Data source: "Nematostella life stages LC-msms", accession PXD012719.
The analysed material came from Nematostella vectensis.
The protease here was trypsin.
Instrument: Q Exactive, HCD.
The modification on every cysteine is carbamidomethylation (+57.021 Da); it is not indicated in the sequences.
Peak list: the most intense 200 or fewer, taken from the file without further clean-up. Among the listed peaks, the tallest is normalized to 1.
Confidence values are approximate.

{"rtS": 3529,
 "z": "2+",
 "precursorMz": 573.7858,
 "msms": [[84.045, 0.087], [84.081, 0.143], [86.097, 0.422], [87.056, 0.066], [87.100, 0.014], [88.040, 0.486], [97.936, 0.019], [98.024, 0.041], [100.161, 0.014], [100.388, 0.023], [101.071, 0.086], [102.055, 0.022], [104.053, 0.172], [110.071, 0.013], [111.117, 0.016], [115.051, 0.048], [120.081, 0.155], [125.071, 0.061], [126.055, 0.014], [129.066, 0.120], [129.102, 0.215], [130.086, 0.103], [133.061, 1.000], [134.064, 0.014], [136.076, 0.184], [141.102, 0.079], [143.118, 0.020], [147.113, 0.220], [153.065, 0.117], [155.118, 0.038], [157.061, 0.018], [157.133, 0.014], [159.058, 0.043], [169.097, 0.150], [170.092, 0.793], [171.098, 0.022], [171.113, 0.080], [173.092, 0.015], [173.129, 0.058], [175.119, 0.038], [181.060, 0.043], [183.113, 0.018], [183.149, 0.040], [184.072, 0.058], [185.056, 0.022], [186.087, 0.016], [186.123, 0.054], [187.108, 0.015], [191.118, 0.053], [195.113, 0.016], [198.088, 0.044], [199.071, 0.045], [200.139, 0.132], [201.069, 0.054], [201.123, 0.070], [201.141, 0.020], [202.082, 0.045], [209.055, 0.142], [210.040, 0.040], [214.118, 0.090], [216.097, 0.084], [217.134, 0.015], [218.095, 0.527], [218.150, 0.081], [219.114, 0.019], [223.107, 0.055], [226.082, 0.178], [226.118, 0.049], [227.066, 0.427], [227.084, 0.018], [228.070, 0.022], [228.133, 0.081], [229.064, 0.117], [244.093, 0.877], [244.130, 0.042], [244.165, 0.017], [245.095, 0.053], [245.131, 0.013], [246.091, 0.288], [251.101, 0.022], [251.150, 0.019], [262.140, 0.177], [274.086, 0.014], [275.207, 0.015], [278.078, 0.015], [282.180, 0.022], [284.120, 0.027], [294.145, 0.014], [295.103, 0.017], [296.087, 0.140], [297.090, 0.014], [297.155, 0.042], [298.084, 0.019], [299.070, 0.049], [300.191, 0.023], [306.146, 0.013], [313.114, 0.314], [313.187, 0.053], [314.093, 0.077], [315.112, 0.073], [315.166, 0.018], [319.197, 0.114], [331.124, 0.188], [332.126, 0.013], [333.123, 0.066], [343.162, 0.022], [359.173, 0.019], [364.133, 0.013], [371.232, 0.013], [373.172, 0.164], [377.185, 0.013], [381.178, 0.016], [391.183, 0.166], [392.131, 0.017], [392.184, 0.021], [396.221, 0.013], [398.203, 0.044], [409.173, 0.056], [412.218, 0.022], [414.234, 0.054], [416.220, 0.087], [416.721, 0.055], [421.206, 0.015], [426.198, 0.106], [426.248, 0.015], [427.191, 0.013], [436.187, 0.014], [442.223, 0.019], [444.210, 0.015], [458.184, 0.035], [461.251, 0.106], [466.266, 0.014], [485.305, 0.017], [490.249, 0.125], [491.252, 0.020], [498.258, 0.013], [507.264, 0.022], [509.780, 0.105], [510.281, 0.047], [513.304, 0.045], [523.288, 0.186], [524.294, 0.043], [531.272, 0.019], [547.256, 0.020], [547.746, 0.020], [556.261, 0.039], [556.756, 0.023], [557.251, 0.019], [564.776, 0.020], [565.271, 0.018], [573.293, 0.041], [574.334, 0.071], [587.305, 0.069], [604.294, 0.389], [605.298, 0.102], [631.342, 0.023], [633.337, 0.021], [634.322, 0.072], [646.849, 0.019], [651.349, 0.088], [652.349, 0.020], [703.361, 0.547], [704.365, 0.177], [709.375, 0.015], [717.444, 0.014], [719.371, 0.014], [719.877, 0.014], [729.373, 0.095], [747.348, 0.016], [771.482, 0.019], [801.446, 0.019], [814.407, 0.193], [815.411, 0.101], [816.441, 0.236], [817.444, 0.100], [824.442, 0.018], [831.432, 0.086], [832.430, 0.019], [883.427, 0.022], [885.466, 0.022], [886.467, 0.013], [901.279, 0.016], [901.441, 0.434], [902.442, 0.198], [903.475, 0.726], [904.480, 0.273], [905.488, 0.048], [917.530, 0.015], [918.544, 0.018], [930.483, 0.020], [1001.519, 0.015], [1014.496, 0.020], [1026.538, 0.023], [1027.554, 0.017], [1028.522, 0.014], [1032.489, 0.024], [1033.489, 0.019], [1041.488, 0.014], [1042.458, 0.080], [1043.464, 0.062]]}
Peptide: DQSLVNVEDK
Chance of being right: 99%
Next best: none
Mods: none | Formula: C47H79N13O20 | Matched intensity: 46% | Cleavages seen: 8 of 9 | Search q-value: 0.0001 | Protein match: phosphoenolpyruvate mutase (NEMVEDRAFT_v1g189422, A7SG07) | Species: Nematostella vectensis | Precursor neutral mass: 1145.557 Da | Order taken from the database: D1-Q2
Fragment matches:
m/z 84.045: imm E-H2O
m/z 84.081: imm K-NH3
m/z 86.097: imm L/I
m/z 87.056: imm N
m/z 87.100: imm L/I 13C
m/z 88.040: a1
m/z 101.071: imm Q
m/z 102.055: imm E
m/z 129.102: y1-H2O
m/z 130.086: y1-NH3
m/z 147.113: y1
m/z 173.129: internal-SL-CO
m/z 183.113: internal-SL-H2O
m/z 186.123: internal-VN-CO
m/z 201.123: internal-SL
m/z 214.118: internal-VN
m/z 216.097: a2
m/z 226.082: b2-H2O
m/z 227.066: b2-NH3
m/z 227.084: b2-H2O 13C
m/z 228.070: b2-NH3 13C
m/z 244.093: b2
m/z 244.130: y2-H2O
m/z 245.095: b2 13C
m/z 245.131: y2-H2O 13C
m/z 262.140: y2
m/z 282.180: internal-SLV-H2O
m/z 300.191: internal-SLV
m/z 313.114: b3-H2O
m/z 313.187: internal-VNV
m/z 331.124: b3
m/z 332.126: b3 13C
m/z 343.162: internal-NVE
m/z 373.172: y3-H2O
m/z 391.183: y3
m/z 392.184: y3 13C
m/z 414.234: internal-SLVN
m/z 426.198: b4-H2O
m/z 444.210: b4
m/z 490.249: y4
m/z 491.252: y4 13C
m/z 507.264: y9-H2O++
m/z 564.776: parent-H2O++
m/z 565.271: parent-NH3++
m/z 604.294: y5
m/z 605.298: y5 13C
m/z 703.361: y6
m/z 704.365: y6 13C
m/z 816.441: y7
m/z 817.444: y7 13C
m/z 885.466: y8-H2O
m/z 886.467: y8-H2O 13C
m/z 903.475: y8
m/z 904.480: y8 13C
m/z 905.488: y8 13C2
Probably co-isolated: NMSYQGFTAK [z=2] - y2 218.150, b2 246.091, y3 319.197, b3 333.123, y4 466.266, y5 523.288, y6 651.349, y7 814.407, y8 901.441